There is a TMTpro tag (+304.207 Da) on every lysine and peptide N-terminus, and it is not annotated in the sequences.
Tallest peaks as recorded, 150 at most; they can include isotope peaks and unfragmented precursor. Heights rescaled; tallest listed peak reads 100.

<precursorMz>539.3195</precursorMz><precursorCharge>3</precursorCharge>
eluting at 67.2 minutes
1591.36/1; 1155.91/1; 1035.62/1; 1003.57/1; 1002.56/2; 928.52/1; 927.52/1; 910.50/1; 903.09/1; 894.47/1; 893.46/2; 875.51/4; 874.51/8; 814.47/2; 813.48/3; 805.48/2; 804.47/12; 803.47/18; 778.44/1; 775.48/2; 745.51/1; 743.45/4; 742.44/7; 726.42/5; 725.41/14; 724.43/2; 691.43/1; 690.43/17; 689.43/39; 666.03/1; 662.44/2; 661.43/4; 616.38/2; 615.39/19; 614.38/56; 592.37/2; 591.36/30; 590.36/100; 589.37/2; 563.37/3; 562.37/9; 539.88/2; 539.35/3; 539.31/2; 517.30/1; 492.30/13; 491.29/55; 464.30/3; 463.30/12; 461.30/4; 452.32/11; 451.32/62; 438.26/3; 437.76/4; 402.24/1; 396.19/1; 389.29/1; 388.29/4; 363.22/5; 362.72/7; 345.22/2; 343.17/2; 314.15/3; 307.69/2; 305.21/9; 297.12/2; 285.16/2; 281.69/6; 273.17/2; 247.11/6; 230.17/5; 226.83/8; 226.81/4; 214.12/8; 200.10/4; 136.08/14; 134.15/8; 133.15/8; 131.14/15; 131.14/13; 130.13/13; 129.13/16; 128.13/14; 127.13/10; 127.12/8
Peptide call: WVVNAQYK - 99%
Mods: only the fixed ones
Formula: C64[13C]14H120N14[15N]4O18
Monoisotopic mass: 1614.9379 Da
Explained intensity: 88%
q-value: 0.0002
Measured neutral mass: 1614.937 Da
What each peak is:
m/z 451.32: y1
m/z 614.38: y2
m/z 307.69: y2^2+
m/z 742.44: y3
m/z 813.48: y4
m/z 927.52: y5
m/z 491.29: b1
m/z 590.36: b2
m/z 689.43: b3
m/z 803.47: b4
m/z 874.51: b5
m/z 1002.56: b6
m/z 724.43: y3-H2O
m/z 725.41: y3-NH3
m/z 910.50: y5-NH3
m/z 463.30: a1
m/z 562.37: a2
m/z 661.43: a3
m/z 775.48: a4
m/z 200.10: internal-AQ
m/z 214.12: internal-VN
m/z 285.16: internal-VNA
m/z 314.15: internal-NAQ
m/z 136.08: Y immonium
m/z 305.21: whole tag
m/z 127.12: reporter ion
m/z 127.13: reporter ion
m/z 128.13: reporter ion
m/z 129.13: reporter ion
m/z 130.13: reporter ion
m/z 131.14: reporter ion
m/z 131.14: reporter ion
m/z 133.15: reporter ion
m/z 134.15: reporter ion
m/z 452.32: y1 iso1
m/z 464.30: a1 iso1
m/z 492.30: b1 iso1
m/z 563.37: a2 iso1
m/z 591.36: b2 iso1
m/z 592.37: b2 iso2
m/z 615.39: y2 iso1
m/z 662.44: a3 iso1
m/z 690.43: b3 iso1
m/z 691.43: b3 iso2
m/z 726.42: y3-NH3 iso1
m/z 743.45: y3 iso1
m/z 804.47: b4 iso1
m/z 805.48: b4 iso2
m/z 875.51: b5 iso1
m/z 928.52: y5 iso1
m/z 1003.57: b6 iso1

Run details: Species: Bdellovibrio bacteriovorus HD100. Sample details: strain: HD100 and K-12 MG1655; material: cell pellet; genotype: wild type; medium: Ca/HEPES buffer. Proteins were proteolysed with trypsin. The peptides were measured on Orbitrap Fusion Lumos.